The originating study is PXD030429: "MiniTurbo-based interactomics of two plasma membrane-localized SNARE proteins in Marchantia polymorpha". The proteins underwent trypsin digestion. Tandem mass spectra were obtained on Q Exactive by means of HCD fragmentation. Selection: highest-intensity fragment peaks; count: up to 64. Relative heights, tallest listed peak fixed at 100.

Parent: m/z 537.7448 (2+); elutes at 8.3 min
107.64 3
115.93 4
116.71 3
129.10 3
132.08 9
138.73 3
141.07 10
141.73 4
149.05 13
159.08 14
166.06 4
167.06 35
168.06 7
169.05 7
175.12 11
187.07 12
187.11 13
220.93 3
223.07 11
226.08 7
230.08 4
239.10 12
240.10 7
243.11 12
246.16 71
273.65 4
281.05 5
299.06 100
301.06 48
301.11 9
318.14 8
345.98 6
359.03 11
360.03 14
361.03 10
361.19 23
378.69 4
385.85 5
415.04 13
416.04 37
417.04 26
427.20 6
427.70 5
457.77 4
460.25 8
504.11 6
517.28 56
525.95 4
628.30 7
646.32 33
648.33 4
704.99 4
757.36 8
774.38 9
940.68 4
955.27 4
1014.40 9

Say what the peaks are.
{"175.12": "y1", "246.16": "y2", "361.19": "y3", "460.25": "y4", "517.28": "y5", "646.32": "y6", "774.38": "y7", "187.07": "b2", "301.11": "b3", "628.30": "y6-H2O", "757.36": "y7-NH3", "378.69": "y7-H2O++", "159.08": "a2"}

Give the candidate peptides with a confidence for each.
ADNQEGVDAR (99%)

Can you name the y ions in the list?
y1, y2, y3, y4, y5, y6 and y7.

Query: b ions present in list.
b2 and b3.